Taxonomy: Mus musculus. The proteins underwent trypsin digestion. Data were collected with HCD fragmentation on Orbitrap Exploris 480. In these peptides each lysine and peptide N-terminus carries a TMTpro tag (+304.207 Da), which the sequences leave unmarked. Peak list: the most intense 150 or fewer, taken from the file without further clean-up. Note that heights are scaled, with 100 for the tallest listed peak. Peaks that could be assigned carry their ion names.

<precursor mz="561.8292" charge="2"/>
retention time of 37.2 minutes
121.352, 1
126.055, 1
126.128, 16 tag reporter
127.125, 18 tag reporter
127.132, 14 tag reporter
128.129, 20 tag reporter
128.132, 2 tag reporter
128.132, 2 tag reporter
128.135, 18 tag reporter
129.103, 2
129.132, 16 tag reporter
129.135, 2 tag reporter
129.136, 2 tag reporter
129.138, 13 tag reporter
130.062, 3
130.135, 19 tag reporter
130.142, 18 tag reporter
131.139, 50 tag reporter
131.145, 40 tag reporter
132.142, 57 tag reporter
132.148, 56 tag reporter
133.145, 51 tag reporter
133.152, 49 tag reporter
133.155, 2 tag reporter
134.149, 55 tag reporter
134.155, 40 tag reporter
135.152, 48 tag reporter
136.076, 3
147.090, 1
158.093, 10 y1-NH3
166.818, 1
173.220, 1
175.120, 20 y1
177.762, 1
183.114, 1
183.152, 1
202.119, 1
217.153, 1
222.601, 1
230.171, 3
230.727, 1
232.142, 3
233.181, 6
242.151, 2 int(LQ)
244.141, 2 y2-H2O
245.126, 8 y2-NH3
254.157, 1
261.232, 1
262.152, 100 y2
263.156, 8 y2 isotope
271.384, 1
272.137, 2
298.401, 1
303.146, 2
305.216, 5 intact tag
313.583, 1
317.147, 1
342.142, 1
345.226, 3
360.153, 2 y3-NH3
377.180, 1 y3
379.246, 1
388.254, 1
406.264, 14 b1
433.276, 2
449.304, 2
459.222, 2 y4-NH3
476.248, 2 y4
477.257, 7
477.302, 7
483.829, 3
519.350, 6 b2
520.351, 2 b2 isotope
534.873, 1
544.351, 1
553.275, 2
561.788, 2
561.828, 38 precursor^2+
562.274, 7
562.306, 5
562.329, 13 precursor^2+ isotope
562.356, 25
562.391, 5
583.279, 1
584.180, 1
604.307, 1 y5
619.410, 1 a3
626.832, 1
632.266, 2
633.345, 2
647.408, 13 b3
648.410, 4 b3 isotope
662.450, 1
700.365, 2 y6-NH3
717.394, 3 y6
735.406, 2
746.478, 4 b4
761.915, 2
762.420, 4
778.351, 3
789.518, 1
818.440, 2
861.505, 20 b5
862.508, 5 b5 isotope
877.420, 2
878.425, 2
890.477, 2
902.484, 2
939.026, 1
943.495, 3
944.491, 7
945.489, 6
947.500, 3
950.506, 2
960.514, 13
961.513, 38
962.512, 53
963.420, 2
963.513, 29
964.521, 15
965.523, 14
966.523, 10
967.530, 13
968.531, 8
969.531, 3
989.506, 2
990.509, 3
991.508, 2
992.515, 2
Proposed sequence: TLQVDSR (confidence 99%)
Modified residues: only the fixed ones
Theoretical neutral mass: 1121.6365 Da
Precursor mass error: +6.5 ppm
Share of listed intensity explained: 70%
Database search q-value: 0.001
From protein: Protein bassoon (Bsn, O88737)
Location: 125-131
Organism: Mus musculus
Precursor neutral mass: 1121.644 Da